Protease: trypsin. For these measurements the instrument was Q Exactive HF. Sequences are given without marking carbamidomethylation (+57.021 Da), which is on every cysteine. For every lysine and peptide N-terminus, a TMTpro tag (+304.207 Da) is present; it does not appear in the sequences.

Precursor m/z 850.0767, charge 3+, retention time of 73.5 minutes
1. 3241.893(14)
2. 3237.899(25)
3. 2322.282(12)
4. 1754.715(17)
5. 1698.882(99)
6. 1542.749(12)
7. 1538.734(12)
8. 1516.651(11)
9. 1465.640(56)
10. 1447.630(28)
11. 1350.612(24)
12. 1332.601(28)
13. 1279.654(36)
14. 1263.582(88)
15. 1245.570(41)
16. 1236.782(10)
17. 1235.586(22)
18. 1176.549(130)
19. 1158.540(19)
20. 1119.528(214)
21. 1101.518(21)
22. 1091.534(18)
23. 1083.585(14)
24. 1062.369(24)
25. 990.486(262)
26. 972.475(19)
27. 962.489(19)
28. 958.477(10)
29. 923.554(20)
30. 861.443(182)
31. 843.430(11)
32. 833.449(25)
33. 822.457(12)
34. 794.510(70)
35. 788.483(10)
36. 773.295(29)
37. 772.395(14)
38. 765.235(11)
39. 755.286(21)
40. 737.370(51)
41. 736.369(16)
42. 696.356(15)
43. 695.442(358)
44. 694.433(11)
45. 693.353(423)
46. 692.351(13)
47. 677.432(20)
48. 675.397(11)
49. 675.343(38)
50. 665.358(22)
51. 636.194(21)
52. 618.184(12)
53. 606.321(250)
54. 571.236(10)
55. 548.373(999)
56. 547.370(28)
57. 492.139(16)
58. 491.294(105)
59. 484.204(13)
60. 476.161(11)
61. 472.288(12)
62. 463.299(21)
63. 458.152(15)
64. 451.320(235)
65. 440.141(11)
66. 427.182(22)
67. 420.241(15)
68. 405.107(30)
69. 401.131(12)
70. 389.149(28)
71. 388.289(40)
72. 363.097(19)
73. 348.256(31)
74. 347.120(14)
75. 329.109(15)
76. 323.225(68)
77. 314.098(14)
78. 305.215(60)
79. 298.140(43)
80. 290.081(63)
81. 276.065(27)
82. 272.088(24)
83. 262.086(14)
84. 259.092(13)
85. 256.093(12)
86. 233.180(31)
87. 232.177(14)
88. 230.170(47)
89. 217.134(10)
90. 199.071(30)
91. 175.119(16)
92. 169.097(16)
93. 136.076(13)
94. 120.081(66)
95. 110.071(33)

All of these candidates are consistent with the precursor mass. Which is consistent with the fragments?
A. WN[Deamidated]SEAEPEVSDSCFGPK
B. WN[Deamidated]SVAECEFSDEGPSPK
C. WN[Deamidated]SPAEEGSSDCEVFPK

It's C: WN[Deamidated]SPAEEGSSDCEVFPK.

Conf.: firm
Ions assigned:
- F immonium, 120.08
- int PA, 169.10
- int EE, 259.09
- int CE-CO, 262.09
- int DC, 276.07
- int CE, 290.08
- int PAE, 298.14
- intact tag, 305.22
- int GSSD, 347.12
- int SDC, 363.10
- int CEV, 389.15
- int DCE, 405.11
- int PAEE, 427.18
- y1, 451.32
- a1, 463.30
- int PAEEG, 484.20
- b1, 491.29
- int SDCE, 492.14
- y2, 548.37
- int PAEEGS, 571.24
- b2, 606.32
- a3, 665.36
- b3-H2O, 675.34
- y3-H2O, 677.43
- b3, 693.35
- y3, 695.44
- b4-H2O, 772.40
- y4, 794.51
- a5, 833.45
- b5-H2O, 843.43
- b5, 861.44
- y5, 923.55
- a6, 962.49
- b6-H2O, 972.48
- b6, 990.49
- y6, 1083.59
- a7, 1091.53
- b7-H2O, 1101.52
- b7, 1119.53
- b8-H2O, 1158.54
- b8, 1176.55
- a9, 1235.59
- b9-H2O, 1245.57
- b9, 1263.58
- b10-H2O, 1332.60
- b10, 1350.61
- b11-H2O, 1447.63
- b11, 1465.64
- b13, 1754.72